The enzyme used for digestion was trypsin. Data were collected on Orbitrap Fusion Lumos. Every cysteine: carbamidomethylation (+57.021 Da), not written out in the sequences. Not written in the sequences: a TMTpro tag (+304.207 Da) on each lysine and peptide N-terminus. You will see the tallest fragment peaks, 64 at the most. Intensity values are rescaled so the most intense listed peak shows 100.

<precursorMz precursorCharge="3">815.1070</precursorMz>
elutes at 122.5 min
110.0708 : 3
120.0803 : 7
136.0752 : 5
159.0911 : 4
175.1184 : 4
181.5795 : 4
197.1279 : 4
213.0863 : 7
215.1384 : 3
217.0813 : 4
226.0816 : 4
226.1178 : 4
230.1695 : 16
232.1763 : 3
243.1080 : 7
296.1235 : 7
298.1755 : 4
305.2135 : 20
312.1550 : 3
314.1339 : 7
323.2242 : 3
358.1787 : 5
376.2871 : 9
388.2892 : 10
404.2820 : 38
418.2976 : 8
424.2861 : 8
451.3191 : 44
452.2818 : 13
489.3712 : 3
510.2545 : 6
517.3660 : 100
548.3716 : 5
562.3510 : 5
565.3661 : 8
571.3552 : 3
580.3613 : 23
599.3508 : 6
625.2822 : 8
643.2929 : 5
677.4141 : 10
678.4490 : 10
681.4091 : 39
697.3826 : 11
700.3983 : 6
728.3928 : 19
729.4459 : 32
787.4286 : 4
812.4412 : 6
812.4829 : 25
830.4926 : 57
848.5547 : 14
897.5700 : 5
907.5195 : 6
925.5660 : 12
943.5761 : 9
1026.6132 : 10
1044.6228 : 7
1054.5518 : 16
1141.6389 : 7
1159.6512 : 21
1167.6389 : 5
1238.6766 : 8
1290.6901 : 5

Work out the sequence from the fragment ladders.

The uncharged mass of the precursor at m/z 815.1070 (3+) is 2442.299 Da.

The y-ion series, read from the C-terminus, with a start of 19.018 (water plus a proton):
y1 451.3191: +432.3013 = K(+304.21)
y2 580.3613: +129.0422 = E
y3 681.4091: +101.0478 = T
y4 812.4412: +131.0321 = M
y6 1054.5518: +242.1106 = a gap that may be E + L/I, or N + Q (this step gives no order)
From the last y ion to the whole peptide (MH+): 1388.75 = a gap of unknown composition

From a start of one proton (1.007), the b ions read from the N-terminal end:
b1 404.2820: +403.2747 = V with the terminal +304.21
b2 517.3660: +113.0840 = L/I
b4 729.4459: +212.0799 = a gap that may be D + P (this step gives no order)
b5 830.4926: +101.0467 = T
b6 943.5761: +113.0835 = L/I
b7 1044.6228: +101.0467 = T
b8 1159.6512: +115.0284 = D
b9 1290.6901: +131.0389 = M

Between the cleavages of b 1290.6901 and y 1054.5518, by the precursor mass: 99.07 = V

So far the sequence reads VL{212.0799}TLTDMV{242.1106}MTEK, with masses in place of the unread parts. I and L are not distinguished.

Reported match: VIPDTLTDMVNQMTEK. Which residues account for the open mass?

PD accounts for the 212.0799 gap (calc. 212.080).
NQ accounts for the 242.1106 gap (calc. 242.102).
The whole peptide comes to 2442.300 Da, against 2442.299 measured.

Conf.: very strong
Ions assigned: 197.13: internal TL-H2O, 213.09: internal PD, 215.14: internal TL, 217.08: internal DT, 243.11: internal NQ, 296.12: internal PDT-H2O, 305.21: cleaved tag, 314.13: internal PDT, 376.29: a1+, 404.28: b1+, 451.32: y1+, 489.37: a2+, 517.37: b2+, 562.35: y2-H2O+, 580.36: y2+, 643.29: internal PDTLTD, 681.41: y3+, 729.45: b4+, 812.44: y4+, 812.48: b5-H2O+, 830.49: b5+, 925.57: b6-H2O+, 943.58: b6+, 1026.61: b7-H2O+, 1044.62: b7+, 1054.55: y6+, 1141.64: b8-H2O+, 1159.65: b8+, 1290.69: b9+